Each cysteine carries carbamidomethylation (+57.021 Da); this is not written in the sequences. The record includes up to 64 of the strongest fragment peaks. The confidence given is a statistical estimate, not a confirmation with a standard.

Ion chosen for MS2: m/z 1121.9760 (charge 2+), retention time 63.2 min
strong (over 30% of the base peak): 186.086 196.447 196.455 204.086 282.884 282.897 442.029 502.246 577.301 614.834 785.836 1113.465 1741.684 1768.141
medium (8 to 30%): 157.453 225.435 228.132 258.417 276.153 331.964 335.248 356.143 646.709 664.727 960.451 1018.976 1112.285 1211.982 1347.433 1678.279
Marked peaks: y2 +EK 276.153, y4 +PE 502.246, y8 960.451, b2 +GQ 186.086, b16 1741.684, precursor-NH3^2+ 1113.465, internal EEP 356.143
Putative peptide: GQGAATDEDWDHSLEEPEEK
P(correct): 0.60
Other contenders: nothing close

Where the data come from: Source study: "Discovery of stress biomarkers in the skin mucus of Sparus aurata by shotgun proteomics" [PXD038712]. Sample origin: Sparus aurata. Sample conditions: material: skin mucus; treatment: hypoxia. The digestion used trypsin. Instrument of acquisition: Q Exactive.